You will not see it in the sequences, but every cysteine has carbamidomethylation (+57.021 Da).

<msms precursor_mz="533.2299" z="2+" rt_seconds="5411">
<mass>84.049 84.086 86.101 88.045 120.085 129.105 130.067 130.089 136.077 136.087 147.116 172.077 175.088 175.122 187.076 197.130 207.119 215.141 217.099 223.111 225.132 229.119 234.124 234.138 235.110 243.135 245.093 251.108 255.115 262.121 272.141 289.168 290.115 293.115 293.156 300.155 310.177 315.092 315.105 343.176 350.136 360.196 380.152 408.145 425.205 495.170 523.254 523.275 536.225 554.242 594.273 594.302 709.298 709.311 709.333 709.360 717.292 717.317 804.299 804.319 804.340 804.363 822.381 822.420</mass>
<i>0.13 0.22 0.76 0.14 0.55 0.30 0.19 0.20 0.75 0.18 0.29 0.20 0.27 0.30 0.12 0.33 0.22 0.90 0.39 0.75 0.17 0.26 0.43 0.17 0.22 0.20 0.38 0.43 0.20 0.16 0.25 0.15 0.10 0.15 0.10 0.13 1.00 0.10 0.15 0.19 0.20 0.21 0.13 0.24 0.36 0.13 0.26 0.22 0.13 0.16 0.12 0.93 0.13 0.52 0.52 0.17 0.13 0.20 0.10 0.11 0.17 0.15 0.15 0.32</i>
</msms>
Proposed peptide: NFSYEDYK
Certainty: 99%
Calculated mass: 1064.4451 Da
Matched intensity: 25%
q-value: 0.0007
Neutral mass: 1064.445 Da
Order not fixed by the main ion series: N1-F2
Fragment assignments:
m/z 130.09: y_1-NH3
m/z 136.08: immonium Y
m/z 147.12: y_1
m/z 234.12: a_2
m/z 245.09: b_2-NH3
m/z 262.12: b_2
m/z 293.16: y_2-NH3
m/z 310.18: y_2
m/z 408.15: int. YED
m/z 425.21: y_3
m/z 536.23: y_4-H2O
m/z 554.24: y_4
m/z 717.32: y_5
m/z 804.34: y_6

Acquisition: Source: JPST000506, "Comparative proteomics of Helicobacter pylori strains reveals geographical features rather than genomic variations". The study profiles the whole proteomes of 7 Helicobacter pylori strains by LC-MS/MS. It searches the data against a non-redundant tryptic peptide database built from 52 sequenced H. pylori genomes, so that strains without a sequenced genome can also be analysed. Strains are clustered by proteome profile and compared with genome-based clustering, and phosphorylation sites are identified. Sample conditions: organism: Helicobacter pylori. Proteolysis: trypsin.